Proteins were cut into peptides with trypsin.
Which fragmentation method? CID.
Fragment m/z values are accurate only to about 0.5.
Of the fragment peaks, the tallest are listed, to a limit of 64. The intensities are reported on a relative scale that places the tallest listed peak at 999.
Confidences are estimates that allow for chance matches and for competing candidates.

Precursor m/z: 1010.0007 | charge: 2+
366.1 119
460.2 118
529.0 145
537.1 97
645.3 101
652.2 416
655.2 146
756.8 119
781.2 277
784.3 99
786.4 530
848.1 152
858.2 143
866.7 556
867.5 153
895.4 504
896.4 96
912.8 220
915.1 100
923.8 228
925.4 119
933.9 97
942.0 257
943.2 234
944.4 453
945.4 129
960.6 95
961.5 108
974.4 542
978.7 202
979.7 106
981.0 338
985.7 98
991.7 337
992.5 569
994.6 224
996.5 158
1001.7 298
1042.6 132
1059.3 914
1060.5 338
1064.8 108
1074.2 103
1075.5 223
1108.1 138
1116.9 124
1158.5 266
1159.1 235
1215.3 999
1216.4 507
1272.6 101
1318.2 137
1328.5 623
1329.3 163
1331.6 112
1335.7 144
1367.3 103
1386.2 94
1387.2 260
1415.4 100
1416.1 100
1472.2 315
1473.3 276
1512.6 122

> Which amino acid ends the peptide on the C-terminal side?
Lysine, i.e. K.

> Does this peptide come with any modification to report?
Yes: a TMT 6/10/11-plex tag on K17.

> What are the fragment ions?
y3 652.2, y4 781.2, y5 944.4, y6 1059.3, y7 1158.5, y8 1215.3, y9 1328.5, y13^2 866.7, y14^2 895.4, y15^2 923.8, y16^2 974.4, b12 1075.5, b14 1367.3, y5 13C 945.4, y6 13C 1060.5, y8 13C 1216.4, y9 13C 1329.3

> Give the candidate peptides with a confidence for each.
ATGGPYGSLGVDYEFEK(tmt) - 99%

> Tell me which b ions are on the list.
b12 and b14.

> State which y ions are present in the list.
y3, y4, y5, y6, y7, y8, y9, y13, y14, y15 and y16.

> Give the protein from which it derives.
Heat shock 70 kDa protein 12A (HSPA12A, O43301, Homo sapiens), residues 341 to 357 (other genes whose proteins hold it: 1).